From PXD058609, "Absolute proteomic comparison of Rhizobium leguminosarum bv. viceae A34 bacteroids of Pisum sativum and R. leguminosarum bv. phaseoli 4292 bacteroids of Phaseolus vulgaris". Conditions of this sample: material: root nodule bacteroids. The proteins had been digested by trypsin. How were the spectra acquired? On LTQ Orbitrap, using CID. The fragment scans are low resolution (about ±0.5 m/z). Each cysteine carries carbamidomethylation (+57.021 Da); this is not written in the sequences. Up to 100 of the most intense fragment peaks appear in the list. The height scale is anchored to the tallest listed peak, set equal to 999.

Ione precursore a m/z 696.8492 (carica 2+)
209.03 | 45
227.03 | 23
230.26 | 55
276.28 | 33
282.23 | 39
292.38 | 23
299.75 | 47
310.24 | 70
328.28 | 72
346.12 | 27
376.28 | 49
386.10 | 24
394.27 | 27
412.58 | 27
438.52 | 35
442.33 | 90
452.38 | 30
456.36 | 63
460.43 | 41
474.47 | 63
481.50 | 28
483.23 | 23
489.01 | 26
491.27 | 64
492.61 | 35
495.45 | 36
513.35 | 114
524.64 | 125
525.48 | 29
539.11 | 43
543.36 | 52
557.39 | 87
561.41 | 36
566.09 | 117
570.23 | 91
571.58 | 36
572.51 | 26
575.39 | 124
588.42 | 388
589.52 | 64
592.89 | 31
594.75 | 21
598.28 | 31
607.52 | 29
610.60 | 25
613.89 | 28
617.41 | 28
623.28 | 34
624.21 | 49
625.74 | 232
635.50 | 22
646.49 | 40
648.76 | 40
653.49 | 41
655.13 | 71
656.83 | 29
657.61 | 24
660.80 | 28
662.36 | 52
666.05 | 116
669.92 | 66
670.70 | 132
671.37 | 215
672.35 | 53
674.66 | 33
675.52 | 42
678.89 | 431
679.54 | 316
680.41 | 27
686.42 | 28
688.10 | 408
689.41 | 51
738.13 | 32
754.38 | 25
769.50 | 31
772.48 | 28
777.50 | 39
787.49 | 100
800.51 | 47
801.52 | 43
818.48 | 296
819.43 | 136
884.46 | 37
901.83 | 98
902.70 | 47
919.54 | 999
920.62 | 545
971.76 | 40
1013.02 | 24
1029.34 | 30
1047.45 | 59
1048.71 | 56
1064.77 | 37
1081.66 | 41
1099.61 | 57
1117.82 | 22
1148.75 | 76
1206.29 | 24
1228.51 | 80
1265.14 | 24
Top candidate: [Acetyl]-TTTKTETPSQEK (0.99)
PTMs: acetylation on the N-terminus; Molecular formula: C57H97N15O25; Mass error: +4.2 ppm; Bonds covered: 9 of 11; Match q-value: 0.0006; Order taken from the database: S9-Q10, E11-K12
Ion assignments: 276.28 [y2] | 491.27 [y4] | 588.42 [y5] | 689.41 [y6] | 818.48 [y7] | 919.54 [y8] | 524.64 [y9²⁺] | 1148.75 [y10] | 625.74 [y11²⁺] | 575.39 [b5] | 671.37 [y6-H2O] | 800.51 [y7-H2O] | 566.09 [y10-H2O²⁺] | 328.28 [b3-H2O] | 456.36 [b4-H2O] | 557.39 [b5-H2O] | 686.42 [b6-H2O] | 787.49 [b7-H2O] | 884.46 [b8-H2O] | 1099.61 [b10-H2O] | 1228.51 [b11-H2O] | 777.50 [a7] | 688.10 [p-H2O²⁺] | 589.52 [y5 13C] | 819.43 [y7 13C] | 920.62 [y8 13C]